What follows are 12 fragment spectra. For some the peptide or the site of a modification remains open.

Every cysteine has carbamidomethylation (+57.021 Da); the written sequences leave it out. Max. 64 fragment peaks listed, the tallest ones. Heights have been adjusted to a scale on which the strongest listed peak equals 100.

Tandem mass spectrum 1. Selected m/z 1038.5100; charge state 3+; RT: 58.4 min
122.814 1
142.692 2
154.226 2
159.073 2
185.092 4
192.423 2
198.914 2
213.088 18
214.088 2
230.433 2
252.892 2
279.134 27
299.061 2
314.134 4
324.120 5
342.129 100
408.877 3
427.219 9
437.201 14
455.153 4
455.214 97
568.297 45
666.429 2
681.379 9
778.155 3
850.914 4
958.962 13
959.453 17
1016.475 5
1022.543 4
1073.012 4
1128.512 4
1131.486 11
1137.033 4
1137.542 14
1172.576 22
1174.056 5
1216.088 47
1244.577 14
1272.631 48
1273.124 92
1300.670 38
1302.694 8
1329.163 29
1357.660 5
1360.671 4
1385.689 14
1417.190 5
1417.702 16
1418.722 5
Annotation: y2+ +PY = 279.134; y12+ = 1300.670; y15++ +ERD = 850.914; y17++ +SE = 958.962; y18++ +D = 1016.475; y19++ +L = 1073.012; y20++ +Q = 1137.033; y21++ +A = 1172.576; y22++ +S = 1216.088; y23++ +L = 1272.631; y24++ +L = 1329.163; y25++ +L = 1385.689; y20-NH3++ = 1128.512; y23++ M+1 = 1273.124
Assignment: [Acetyl]-DGELLLSAQLDSEERDPGVPRPSPYAPY
Conf.: 0.90
Competing matches: none

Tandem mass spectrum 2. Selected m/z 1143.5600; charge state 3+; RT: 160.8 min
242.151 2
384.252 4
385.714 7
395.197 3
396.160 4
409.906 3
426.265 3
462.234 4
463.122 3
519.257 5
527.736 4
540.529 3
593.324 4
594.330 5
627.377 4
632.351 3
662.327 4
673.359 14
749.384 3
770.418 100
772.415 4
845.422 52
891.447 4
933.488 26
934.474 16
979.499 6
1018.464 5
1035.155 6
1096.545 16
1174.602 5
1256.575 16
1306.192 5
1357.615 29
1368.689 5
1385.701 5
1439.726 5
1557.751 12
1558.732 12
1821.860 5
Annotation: y6+ = 673.359; y7+ +P = 770.418; y7++ = 385.714; y8+ +Y = 933.488; y9+ +Y = 1096.545; y10+ +C = 1256.575; y11+ +T = 1357.615; y13+ +SI = 1557.751; b4+ = 426.265
Assignment: KSPIFGPEEVNSVEGNSVSITCYYPPTSVNR picked at isotope +1
Conf.: 0.60
Competing matches: KSPIFGPEEVN[Deamidated]SVEGNSVSITCYYPPTSVNR - 0.25

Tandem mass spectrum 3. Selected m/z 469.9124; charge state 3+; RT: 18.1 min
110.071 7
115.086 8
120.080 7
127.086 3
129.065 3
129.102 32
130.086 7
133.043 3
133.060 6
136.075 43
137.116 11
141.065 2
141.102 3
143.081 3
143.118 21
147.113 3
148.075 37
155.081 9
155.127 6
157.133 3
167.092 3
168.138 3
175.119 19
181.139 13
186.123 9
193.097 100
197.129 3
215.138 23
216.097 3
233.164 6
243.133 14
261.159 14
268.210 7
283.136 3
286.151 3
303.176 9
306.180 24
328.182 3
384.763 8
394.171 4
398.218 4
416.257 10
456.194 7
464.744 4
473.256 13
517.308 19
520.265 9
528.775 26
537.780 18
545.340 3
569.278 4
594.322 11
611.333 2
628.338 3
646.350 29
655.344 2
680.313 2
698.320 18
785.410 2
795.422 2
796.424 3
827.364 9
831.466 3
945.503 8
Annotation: y1+ +R = 175.119; y2+ +Q = 303.176; y3+ +L = 416.257; y4+ +T = 517.308; y5+ +E = 646.350; y7+ +GK = 831.466; y8+ +N = 945.503; y8++ = 473.256; y9++ +E = 537.780; y10++ +L = 594.322; y2-NH3+ = 286.151; y5-H2O+ = 628.338; y8-NH3++ = 464.744; y9-H2O++ = 528.775; a2+ = 193.097; a3+ = 306.180; int. GK = 186.123; int. TL-H2O = 197.129; int. TL = 215.138; int. LE = 243.133; Y immonium = 136.075
Assignment: GYLENGKETLQR
Conf.: 0.99
Competing matches: none

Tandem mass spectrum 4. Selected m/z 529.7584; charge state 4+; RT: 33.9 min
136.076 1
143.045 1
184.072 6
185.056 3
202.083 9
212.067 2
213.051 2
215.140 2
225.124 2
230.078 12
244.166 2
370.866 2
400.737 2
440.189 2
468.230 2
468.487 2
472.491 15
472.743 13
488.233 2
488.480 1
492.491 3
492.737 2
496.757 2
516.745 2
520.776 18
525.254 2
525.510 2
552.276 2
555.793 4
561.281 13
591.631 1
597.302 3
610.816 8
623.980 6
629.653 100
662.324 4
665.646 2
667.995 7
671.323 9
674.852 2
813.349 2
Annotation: y8++ = 496.757; y9++ +Q[Deamidated] = 561.281; y10++ +V = 610.816; y15+++ = 597.302; y16+++ +P = 629.653; y16++++ = 472.491; y17+++ +D = 667.995; b2+ +ND = 230.078; y9-H2O++ = 552.276; b2-H2O+ = 212.067; b2-NH3+ = 213.051; b8-NH3++ = 440.189; a2+ = 202.083; precursor-H2O++++ = 525.254; y16++++ M+1 = 472.743; precursor-H2O++++ M+1 = 525.510
Assignment: NDPNRGNQVQ[Deamidated]RPQMTFGR
Conf.: 0.75
Competing matches: NDPNRGNQVQRPQ[Deamidated]MTFGR - 0.10

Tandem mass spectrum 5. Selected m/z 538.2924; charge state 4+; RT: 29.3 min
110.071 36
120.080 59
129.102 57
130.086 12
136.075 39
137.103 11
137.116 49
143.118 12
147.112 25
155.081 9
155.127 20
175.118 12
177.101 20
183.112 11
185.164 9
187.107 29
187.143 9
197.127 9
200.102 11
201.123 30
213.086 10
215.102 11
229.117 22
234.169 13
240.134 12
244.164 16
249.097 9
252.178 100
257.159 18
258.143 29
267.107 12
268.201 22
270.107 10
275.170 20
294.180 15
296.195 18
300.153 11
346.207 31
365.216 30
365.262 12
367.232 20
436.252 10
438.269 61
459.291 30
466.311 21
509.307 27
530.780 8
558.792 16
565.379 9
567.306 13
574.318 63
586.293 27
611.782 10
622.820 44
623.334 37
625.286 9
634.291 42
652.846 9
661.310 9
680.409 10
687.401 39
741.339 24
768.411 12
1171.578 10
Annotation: y1+ +K = 147.112; y2+ +Q = 275.170; y3+ +A = 346.207; y4+ +L = 459.291; y5+ +D = 574.318; y6+ +L = 687.401; y14++ = 768.411; y1-H2O+ = 129.102; y1-NH3+ = 130.086; y2-H2O+ = 257.159; y2-NH3+ = 258.143; y11-H2O++ = 652.846; int. AAG = 200.102; int. DLA = 300.153; H immonium = 110.071
Assignment: [Acetyl]-M[Oxidation]VLAAAGGVEHQQLLDLAQK
Conf.: 0.90
Competing matches: none

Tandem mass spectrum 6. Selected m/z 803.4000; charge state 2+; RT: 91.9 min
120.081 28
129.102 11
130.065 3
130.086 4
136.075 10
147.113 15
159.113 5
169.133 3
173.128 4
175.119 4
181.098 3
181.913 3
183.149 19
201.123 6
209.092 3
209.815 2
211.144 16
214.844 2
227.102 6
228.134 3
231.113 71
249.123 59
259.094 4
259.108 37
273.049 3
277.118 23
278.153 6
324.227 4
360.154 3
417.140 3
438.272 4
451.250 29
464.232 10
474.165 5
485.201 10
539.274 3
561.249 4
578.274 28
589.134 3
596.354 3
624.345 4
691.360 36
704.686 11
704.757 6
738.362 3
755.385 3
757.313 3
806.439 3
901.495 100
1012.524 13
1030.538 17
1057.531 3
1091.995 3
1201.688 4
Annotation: y1+ +K = 147.113; y2+ +M = 278.153; y3+ +W = 464.232; y4+ +N = 578.274; y5+ +L = 691.360; y7+ +PL = 901.495; y7++ = 451.250; y8+ +E = 1030.538; y1-H2O+ = 129.102; y1-NH3+ = 130.086; y4-NH3+ = 561.249; y8-H2O+ = 1012.524; int. PL-CO = 183.149; int. EP-H2O = 209.092; int. PL = 211.144; int. EP = 227.102; int. LN = 228.134; int. EF-CO = 249.123; int. EF-H2O = 259.108; int. EF = 277.118; int. PLL = 324.227; int. PLLN = 438.272; int. PLLNW = 624.345; int. PLLNWM = 755.385; F immonium = 120.081
Assignment: [Acetyl]-EKEFEPLLNWMK
Conf.: 0.95
Competing matches: none

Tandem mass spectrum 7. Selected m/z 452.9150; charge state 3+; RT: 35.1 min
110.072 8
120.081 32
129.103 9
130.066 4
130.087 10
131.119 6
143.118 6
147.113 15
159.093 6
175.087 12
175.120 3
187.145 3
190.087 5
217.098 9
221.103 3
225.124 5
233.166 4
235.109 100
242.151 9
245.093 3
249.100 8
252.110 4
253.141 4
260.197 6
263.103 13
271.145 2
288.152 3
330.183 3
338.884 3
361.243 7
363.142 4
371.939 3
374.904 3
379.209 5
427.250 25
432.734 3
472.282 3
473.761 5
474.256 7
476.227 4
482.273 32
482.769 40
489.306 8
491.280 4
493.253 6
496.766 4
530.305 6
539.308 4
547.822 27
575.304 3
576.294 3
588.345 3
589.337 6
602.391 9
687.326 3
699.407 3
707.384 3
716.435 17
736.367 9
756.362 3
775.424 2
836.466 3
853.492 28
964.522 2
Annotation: y1+ +K = 147.113; y2+ +L = 260.197; y3+ +T = 361.243; y4+ +Q = 489.306; y5+ +L = 602.391; y6+ +N = 716.435; y7+ +H = 853.492; y7++ = 427.250; y8++ +Q = 491.280; y9++ +I = 547.822; b2+ +N[Deamidated]F = 263.103; y1-H2O+ = 129.103; y1-NH3+ = 130.087; y4-NH3+ = 472.282; y6-NH3+ = 699.407; y7-NH3+ = 836.466; y8-NH3+ = 964.522; y8-H2O++ = 482.273; y8-NH3++ = 482.769; y9-NH3++ = 539.308; b2-H2O+ = 245.093; a2+ = 235.109; int. IQ = 242.151; int. HN = 252.110; int. IQH = 379.209; int. IQHN = 493.253; H immonium = 110.072; F immonium = 120.081
Assignment: N[Deamidated]FIQHNLQTLK
Conf.: 0.99
Competing matches: none

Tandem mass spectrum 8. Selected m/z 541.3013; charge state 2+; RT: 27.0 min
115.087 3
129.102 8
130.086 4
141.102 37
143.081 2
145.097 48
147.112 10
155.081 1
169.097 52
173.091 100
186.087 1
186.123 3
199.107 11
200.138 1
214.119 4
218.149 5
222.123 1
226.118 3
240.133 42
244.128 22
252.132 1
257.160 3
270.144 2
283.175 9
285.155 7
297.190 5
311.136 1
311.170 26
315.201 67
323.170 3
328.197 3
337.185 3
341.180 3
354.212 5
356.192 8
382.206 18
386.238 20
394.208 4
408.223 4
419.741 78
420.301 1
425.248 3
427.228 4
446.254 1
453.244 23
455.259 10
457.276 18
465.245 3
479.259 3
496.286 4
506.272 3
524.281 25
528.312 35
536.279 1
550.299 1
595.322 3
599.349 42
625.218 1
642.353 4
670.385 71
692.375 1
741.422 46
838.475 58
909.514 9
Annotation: y1+ +K = 147.112; y2+ +A = 218.149; y3+ +P = 315.201; y4+ +A = 386.238; y1-H2O+ = 129.102; y1-NH3+ = 130.086; y2-H2O+ = 200.138; y3-H2O+ = 297.190; b5-H2O+ = 550.299
Assignment: [Carbamyl]-Q[Deamidated]APVKQAPAK
Conf.: 0.45
Competing matches: [Carbamyl]-QAPVKQ[Deamidated]APAK - 0.05; something unlisted - 0.50

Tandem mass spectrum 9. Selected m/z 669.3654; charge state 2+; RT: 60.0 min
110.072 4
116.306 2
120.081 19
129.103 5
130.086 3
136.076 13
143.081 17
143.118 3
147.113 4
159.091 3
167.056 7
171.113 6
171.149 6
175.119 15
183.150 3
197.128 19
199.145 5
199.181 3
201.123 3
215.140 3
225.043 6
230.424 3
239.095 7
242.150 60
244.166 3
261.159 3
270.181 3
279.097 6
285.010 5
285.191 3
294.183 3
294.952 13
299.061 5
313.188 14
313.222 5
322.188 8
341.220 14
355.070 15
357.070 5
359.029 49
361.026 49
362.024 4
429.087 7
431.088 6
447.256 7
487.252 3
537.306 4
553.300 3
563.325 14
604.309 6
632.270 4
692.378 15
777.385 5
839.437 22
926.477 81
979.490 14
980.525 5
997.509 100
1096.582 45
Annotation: y1+ +R = 175.119; y2+ +F = 322.188; y4+ +QL = 563.325; y5+ +E = 692.378; y6+ +F = 839.437; y7+ +S = 926.477; y8+ +A = 997.509; y9+ +V = 1096.582; b2+ +AA = 143.081; b3+ +V = 242.150; b4+ +V = 341.220; y8-H2O+ = 979.490; a4+ = 313.222; int. AV-CO = 143.118; int. AV = 171.113; int. VV-CO = 171.149; int. VV = 199.145; int. LF = 261.159; int. AVV = 270.181; F immonium = 120.081
Assignment: AAVVASFEQLFR
Conf.: 0.99
Competing matches: none

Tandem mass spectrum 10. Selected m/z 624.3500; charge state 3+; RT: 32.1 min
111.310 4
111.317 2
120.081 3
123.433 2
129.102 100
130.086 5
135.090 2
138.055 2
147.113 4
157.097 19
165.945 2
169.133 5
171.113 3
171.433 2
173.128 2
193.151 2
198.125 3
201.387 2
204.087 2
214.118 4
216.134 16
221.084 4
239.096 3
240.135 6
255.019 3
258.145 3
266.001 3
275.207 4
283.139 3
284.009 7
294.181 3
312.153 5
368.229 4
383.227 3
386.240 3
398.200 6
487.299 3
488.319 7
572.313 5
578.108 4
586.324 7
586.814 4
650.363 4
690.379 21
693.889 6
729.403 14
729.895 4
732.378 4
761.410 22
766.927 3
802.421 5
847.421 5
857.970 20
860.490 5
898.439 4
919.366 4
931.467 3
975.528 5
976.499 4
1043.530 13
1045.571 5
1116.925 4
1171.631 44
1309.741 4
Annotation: y1+ +K = 147.113; y2+ +K = 275.207; y4+ +NV = 488.319; y6+ +SD = 690.379; y7+ +A = 761.410; y8+ +V = 860.490; y11+ +PVD = 1171.631; y11++ = 586.324; y12++ +K = 650.363; y13++ +S = 693.889; y14++ +A = 729.403; y17++ +GSL = 857.970; y17+++ = 572.313; b2+ +GV = 157.097; b3+ +G = 214.118; y1-NH3+ = 130.086; b4-H2O+ = 283.139; a2+ = 129.102; int. VA = 171.113; int. SK-H2O = 198.125; int. SK = 216.134; int. GSL-H2O = 240.135; int. GSL = 258.145; int. PVD = 312.153
Assignment: GVGSLASKPVDVASDNVKK
Conf.: 0.90
Competing matches: none

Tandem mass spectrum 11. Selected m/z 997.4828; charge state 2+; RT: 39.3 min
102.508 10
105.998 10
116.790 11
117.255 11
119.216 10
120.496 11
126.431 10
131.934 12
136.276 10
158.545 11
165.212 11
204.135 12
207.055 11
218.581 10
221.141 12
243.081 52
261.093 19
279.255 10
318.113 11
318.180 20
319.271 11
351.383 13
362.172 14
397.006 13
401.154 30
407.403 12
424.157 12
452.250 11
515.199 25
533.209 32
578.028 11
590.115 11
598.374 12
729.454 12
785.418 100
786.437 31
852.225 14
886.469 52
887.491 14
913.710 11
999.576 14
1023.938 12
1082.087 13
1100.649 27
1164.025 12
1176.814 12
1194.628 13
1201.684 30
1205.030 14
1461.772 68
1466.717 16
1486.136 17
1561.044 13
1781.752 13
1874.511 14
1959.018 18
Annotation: y2+ +GK = 204.135; y3+ +N = 318.180; y7+ = 785.418; y8+ +T = 886.469; y13+ = 1461.772; b2+ +[Acetyl]-M[Oxidation]A = 261.093; b3+ +G = 318.113; b5+ +TN = 533.209; b2-H2O+ = 243.081; b4-H2O+ = 401.154; b5-H2O+ = 515.199; int. PYT = 362.172
Assignment: [Acetyl]-M[Oxidation]AGTNPYTTITPQEINGK
Conf.: 0.90
Competing matches: none

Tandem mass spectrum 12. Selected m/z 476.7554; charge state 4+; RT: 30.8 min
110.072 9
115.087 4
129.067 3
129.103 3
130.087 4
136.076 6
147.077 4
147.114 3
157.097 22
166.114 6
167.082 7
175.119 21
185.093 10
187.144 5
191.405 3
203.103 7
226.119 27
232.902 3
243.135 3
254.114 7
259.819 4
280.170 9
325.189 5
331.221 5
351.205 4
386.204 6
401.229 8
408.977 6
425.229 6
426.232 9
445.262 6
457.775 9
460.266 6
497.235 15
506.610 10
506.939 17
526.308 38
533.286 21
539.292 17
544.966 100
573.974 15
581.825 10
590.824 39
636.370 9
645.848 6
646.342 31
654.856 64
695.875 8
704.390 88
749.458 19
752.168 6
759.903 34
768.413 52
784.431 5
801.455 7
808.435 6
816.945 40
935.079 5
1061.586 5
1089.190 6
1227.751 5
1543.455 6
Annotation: y1+ +R = 175.119; y2+ +R = 331.221; y2++ = 166.114; y3+ +E = 460.266; y4++ +V = 280.170; y6+ +LE = 801.455; y6++ = 401.229; y7++ +I = 457.775; y8++ +H = 526.308; y8+++ = 351.205; y9++ +E = 590.824; y10++ +Q = 654.856; y11++ +V = 704.390; y12++ +Q = 768.413; y13++ +P = 816.945; y13+++ = 544.966; y13++++ = 408.977; y14+++ +S = 573.974; b2+ +PS = 185.093; b5+ +SPQ = 497.235; y6-NH3+ = 784.431; y9-H2O++ = 581.825; y10-H2O++ = 645.848; y10-NH3++ = 646.342; y11-NH3++ = 695.875; y12-NH3++ = 759.903; y13-NH3++ = 808.435; b2-H2O+ = 167.082; b3-H2O+ = 254.114; a2+ = 157.097; int. PQ = 226.119; int. LE = 243.135; int. PQV = 325.189; H immonium = 110.072
Assignment: PSSPQVQEHILEVERR
Conf.: 0.99
Competing matches: none

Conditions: The sample was prepared from Homo sapiens. Fragmentation | HCD.